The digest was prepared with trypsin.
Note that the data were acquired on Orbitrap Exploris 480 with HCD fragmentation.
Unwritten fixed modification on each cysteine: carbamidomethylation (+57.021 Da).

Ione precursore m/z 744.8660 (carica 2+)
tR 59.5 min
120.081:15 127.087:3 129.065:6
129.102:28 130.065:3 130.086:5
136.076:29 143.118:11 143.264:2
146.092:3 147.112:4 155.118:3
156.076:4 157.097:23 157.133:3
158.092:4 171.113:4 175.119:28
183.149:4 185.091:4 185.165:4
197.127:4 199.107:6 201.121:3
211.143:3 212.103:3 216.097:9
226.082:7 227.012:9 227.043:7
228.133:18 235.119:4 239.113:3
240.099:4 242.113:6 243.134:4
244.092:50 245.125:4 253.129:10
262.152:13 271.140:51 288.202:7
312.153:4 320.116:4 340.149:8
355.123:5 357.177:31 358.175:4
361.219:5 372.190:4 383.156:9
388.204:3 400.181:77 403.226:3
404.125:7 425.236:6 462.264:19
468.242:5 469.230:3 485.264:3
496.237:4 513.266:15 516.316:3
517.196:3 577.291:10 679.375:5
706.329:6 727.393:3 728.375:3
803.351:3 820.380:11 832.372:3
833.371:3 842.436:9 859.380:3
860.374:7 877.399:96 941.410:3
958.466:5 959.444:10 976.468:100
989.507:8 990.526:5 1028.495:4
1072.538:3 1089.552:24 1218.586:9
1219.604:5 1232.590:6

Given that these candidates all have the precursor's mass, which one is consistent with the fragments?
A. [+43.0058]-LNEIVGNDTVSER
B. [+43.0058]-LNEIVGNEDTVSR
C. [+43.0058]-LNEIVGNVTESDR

The peptide is [+43.0058]-LNEIVGNEDTVSR (B). Matching the b and y ions to the spectrum gives 11 for A, 15 for B and 11 for C.

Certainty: 90%
Peak labels: 129.102 [a1] | 157.097 [b1] | 158.092 [y1-NH3] | 175.119 [y1] | 201.121 [int TV] | 216.097 [int NE-CO] | 226.082 [int NE-H2O] | 243.134 [int EI] | 244.092 [int NE] | 245.125 [y2-NH3] | 253.129 [b2-H2O] | 262.152 [y2] | 271.140 [b2] | 357.177 [int NEI] | 361.219 [y3] | 372.190 [a3] | 383.156 [b3-NH3] | 400.181 [b3] | 462.264 [y4] | 496.237 [b4-NH3] | 513.266 [b4] | 577.291 [y5] | 706.329 [y6] | 803.351 [y7-NH3] | 820.380 [y7] | 859.380 [y8-H2O] | 860.374 [y8-NH3] | 877.399 [y8] | 958.466 [y9-H2O] | 959.444 [y9-NH3] | 976.468 [y9] | 1089.552 [y10] | 1218.586 [y11]